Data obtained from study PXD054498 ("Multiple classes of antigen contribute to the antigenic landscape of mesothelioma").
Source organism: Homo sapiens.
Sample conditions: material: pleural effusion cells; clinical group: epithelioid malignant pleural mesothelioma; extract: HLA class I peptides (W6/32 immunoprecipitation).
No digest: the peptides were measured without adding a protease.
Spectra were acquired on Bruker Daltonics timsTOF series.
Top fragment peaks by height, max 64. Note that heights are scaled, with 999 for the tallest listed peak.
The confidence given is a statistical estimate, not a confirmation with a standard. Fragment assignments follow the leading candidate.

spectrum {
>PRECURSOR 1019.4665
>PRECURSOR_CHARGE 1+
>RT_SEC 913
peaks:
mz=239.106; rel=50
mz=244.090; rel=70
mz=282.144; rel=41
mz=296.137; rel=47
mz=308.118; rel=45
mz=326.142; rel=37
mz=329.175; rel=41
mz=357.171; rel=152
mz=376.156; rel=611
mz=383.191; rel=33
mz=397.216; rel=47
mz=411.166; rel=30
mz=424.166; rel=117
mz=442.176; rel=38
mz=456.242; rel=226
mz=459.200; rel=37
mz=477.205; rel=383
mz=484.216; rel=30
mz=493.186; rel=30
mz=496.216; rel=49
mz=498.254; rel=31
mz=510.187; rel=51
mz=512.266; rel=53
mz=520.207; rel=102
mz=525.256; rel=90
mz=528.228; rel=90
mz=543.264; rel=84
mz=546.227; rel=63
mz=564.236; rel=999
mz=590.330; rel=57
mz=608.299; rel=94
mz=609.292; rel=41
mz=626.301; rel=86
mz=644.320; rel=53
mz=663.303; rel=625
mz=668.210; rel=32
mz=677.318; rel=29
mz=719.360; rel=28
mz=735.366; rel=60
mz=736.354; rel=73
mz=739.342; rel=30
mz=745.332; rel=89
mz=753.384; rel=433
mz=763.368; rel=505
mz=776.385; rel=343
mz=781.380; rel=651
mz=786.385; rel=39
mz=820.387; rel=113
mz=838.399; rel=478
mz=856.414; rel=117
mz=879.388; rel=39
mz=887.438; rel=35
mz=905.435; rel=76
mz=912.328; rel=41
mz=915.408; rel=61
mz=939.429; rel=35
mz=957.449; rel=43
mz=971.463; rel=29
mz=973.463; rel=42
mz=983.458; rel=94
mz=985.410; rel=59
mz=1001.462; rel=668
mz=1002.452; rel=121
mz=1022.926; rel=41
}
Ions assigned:
- y3+ +HGY, 376.156
- y4+ +T, 477.205
- y5+ +S, 564.236
- y6+ +V, 663.303
- y7+ +L, 776.385
- y8+ +E, 905.435
- b2+ +NE, 244.090
- b3+ +L, 357.171
- b4+ +V, 456.242
- b5+ +S, 543.264
- b6+ +T, 644.320
- b7+ +H, 781.380
- b8+ +G, 838.399
- y4-H2O+, 459.200
- y5-H2O+, 546.227
- b5-H2O+, 525.256
- b6-H2O+, 626.301
- b7-H2O+, 763.368
- b8-H2O+, 820.387
- a3+, 329.175
- a7+, 753.384
- p-H2O+, 1001.462
- p-NH3+, 1002.452
- int. THG, 296.137
- int. STH, 326.142
Ranking:
1) NELVSTHGY (secure)
Modifications: none | Molecular formula: C44H66N12O16 | Theoretical neutral mass: 1018.4720 Da | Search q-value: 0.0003 | Protein's organism: Homo sapiens